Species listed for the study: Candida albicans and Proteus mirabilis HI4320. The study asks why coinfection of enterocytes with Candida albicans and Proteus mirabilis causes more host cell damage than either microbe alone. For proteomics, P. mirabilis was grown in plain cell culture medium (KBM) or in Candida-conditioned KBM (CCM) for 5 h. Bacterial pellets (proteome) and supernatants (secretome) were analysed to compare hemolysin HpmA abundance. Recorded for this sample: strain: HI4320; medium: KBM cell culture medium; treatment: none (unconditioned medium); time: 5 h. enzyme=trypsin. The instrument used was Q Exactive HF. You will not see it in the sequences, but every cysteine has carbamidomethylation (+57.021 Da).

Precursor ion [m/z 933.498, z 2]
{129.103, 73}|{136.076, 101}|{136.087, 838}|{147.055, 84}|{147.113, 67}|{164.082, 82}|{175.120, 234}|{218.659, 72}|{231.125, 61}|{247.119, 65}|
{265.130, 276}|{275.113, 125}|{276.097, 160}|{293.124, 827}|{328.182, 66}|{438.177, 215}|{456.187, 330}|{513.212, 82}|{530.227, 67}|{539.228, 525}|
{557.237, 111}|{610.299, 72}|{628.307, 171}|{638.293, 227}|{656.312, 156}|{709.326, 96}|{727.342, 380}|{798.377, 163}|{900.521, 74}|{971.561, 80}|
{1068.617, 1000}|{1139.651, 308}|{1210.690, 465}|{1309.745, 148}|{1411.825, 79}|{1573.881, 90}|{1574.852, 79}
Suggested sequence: (+26)-HEYTVAAPAAGLTAAQIR
Certainty: fairly confident
Other candidates: none found
Modified residues: an acetaldehyde adduct on the N-terminus; Calculated monoisotopic mass: 1864.9795 Da; Explained intensity: 87%; Backbone bonds with an ion: 10 of 17; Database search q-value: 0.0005; Species: Proteus mirabilis; Order not shown by the fragments: A10-I17
Assigned peaks: 175.120 (y1) | 900.521 (y9) | 971.561 (y10) | 1068.617 (y11) | 1139.651 (y12) | 1210.690 (y13) | 1309.745 (y14) | 1573.881 (y16) | 164.082 (b1) | 293.124 (b2) | 456.187 (b3) | 557.237 (b4) | 656.312 (b5) | 727.342 (b6) | 798.377 (b7) | 275.113 (b2-H2O) | 438.177 (b3-H2O) | 539.228 (b4-H2O) | 638.293 (b5-H2O) | 709.326 (b6-H2O) | 136.087 (a1) | 265.130 (a2) | 628.307 (a5) | 136.076 (imm(Y))